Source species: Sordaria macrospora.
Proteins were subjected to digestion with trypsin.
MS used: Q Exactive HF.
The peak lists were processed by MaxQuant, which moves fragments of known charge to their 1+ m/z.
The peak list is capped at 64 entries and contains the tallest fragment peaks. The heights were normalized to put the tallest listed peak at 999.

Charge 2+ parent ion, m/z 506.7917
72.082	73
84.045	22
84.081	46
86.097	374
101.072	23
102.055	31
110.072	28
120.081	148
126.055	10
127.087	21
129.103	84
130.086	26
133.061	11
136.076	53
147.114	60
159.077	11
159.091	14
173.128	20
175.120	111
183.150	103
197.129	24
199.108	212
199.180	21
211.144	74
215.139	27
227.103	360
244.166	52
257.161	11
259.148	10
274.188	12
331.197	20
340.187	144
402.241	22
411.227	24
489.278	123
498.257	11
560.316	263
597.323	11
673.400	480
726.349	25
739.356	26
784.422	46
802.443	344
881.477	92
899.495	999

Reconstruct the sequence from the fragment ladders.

Precursor neutral mass is 1011.569 Da (m/z 506.7917, charge state 2+).

y ladder as read from the C-terminus, with water plus a proton (19.018) as the base:
y1 175.120: +156.102 = R
y2 274.188: +99.068 = V
y4 489.278: +215.090 = a gap that could be N + T, or Q + S
y5 560.316: +71.038 = A
y6 673.400: +113.084 = L/I
y7 802.443: +129.043 = E
y8 899.495: +97.052 = P
Mass difference, last y ion to MH+: 113.08 = L/I

b-ion ladder, read starting at the N-terminus, from a single proton (1.007):
b2 211.144: +210.137 = a gap that could be L/I + P
b3 340.187: +129.043 = E

Putting the steps together: LPELA<gap 215.090>VR. This is not a full sequence. I and L are not distinguished.

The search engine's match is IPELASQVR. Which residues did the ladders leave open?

- SQ: calculated 215.091, observed 215.090
The peptide's calculated mass is 1011.571 Da.

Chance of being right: 99%
Peak identities:
- y1, 175.12
- y2, 274.19
- y4, 489.28
- y5, 560.32
- y6, 673.40
- y7, 802.44
- y8, 899.50
- b2, 211.14
- b3, 340.19
- y2-NH3, 257.16
- y8-H2O, 881.48
- a2, 183.15
- internal-AS, 159.08
- internal-PE-CO, 199.11
- internal-PE, 227.10
- internal-PELA, 411.23
- internal-PELAS, 498.26
- immonium V, 72.08
- immonium E-H2O, 84.05
- immonium L/I, 86.10
- immonium Q, 101.07
- immonium E, 102.06